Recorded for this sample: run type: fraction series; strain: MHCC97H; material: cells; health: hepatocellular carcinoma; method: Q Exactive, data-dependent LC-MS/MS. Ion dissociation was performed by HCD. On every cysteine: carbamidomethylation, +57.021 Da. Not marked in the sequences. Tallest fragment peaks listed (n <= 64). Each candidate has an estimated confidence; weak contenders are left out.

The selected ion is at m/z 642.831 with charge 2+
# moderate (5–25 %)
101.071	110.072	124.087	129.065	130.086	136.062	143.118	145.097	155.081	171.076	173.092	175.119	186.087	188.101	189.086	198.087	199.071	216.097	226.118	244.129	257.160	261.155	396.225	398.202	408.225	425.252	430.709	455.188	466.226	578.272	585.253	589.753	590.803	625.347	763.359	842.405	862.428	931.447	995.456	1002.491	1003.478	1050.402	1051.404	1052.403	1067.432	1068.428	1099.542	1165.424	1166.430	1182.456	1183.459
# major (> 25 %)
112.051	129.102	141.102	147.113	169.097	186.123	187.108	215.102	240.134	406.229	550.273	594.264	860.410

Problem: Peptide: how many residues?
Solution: 15 residues long.

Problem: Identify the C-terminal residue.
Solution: Lysine [K].

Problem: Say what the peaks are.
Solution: 147.113 [y1], 406.229 [y4], 578.272 [y6], 763.359 [y9], 860.410 [y10], 430.709 [y10^2], 931.447 [y11], 466.226 [y11^2], 1002.491 [y12], 1099.542 [y13], 550.273 [y13^2], 186.123 [b2], 425.252 [b5], 129.102 [y1-H2O], 130.086 [y1-NH3], 842.405 [y10-H2O], 169.097 [b2-NH3], 408.225 [b5-NH3], 186.087 [int. GGA], 226.118 [int. APG], 240.134 [int. PAA], 455.188 [int. PGGAGN[Deamidated]]

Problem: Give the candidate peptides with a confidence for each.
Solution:
1. GKPAAPGGAGN[Deamidated]TGTK (confidence 0.99)

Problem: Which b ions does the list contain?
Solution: b2 and b5.

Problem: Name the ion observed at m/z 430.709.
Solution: The identity of the m/z 430.709 peak is y10^2: the last 10 residues (PGGAGNTGTK), charge 2+.